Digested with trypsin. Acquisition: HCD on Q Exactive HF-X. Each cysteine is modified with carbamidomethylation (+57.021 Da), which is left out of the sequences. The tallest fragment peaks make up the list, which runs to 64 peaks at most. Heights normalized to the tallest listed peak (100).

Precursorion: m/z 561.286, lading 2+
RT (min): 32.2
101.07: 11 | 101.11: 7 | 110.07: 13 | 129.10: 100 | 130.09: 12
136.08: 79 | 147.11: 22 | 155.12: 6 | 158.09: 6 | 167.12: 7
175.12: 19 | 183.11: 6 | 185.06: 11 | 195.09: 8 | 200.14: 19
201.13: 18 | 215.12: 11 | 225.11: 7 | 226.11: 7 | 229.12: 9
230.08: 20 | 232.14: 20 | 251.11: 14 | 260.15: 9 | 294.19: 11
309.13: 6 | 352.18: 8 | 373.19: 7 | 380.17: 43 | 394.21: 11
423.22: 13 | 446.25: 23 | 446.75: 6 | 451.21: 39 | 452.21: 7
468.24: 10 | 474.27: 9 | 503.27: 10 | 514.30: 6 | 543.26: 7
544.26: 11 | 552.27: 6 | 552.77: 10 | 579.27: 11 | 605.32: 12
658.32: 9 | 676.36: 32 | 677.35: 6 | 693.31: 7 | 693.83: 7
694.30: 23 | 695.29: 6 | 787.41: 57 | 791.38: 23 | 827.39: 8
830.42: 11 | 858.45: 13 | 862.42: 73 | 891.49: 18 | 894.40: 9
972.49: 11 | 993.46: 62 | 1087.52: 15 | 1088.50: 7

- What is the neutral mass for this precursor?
  Mass (neutral) 1120.557 Da, computed as (m/z − 1.00728) × 2.

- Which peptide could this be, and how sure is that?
  KMADAMIEGR
Chance of being right: 99%

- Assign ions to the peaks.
  y1 +R (175.12), y2 +G (232.14), y4 +IE (474.27), y5 +M (605.32), y6 +A (676.36), y7 +D (791.38), y8 +A (862.42), y9 +M (993.46), b2 +KM (260.15), y1-NH3 (158.09), a1 (101.11), prec-H2O 2+ (552.27), prec-NH3 2+ (552.77)

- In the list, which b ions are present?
  b2.

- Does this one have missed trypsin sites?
  After K1; 1 in total.